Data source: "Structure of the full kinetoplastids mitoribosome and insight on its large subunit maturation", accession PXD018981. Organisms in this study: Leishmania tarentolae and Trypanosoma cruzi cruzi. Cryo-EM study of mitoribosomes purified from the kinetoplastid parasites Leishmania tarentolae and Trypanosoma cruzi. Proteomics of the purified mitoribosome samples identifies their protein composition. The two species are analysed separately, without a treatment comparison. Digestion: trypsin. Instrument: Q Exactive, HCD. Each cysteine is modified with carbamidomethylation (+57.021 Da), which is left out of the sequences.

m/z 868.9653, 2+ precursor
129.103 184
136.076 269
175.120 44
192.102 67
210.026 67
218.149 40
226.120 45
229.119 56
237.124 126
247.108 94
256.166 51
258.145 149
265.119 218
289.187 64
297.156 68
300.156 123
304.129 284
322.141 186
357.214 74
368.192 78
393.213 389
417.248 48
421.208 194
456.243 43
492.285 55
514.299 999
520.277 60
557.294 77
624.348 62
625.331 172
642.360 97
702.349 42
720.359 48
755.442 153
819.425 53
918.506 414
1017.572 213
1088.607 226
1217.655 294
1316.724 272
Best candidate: YTGVVEAVYLQPGAAAK (prob. 99%)
Mods: none
Theoretical neutral mass: 1735.9145 Da
Mass error: +0.9 ppm
Explained intensity: 94%
Bonds covered: 13 of 16
Protein: Dihydrolipoamide acetyltransferase component of pyruvate dehydrogenase complex (LtaPh_0501900, A0A640K9E7)
Taxon: Leishmania tarentolae
Assigned peaks: 129.103: y(1)-H2O, 136.076: imm Y, 218.149: y(2), 226.120: int QP, 229.119: int VE, 237.124: a(2), 247.108: b(2)-H2O, 256.166: int GVV, 258.145: int TGV, 265.119: b(2), 289.187: y(3), 297.156: int PGAA, 300.156: int VEA, 304.129: b(3)-H2O, 322.141: b(3), 357.214: int TGVV, 368.192: int PGAAA, 393.213: a(4), 417.248: y(5), 421.208: b(4), 492.285: a(5), 514.299: y(6), 520.277: b(5), 625.331: y(7)-NH3, 642.360: y(7), 702.349: b(7)-H2O, 720.359: b(7), 755.442: y(8), 819.425: b(8), 918.506: y(9), 1017.572: y(10), 1088.607: y(11), 1217.655: y(12), 1316.724: y(13)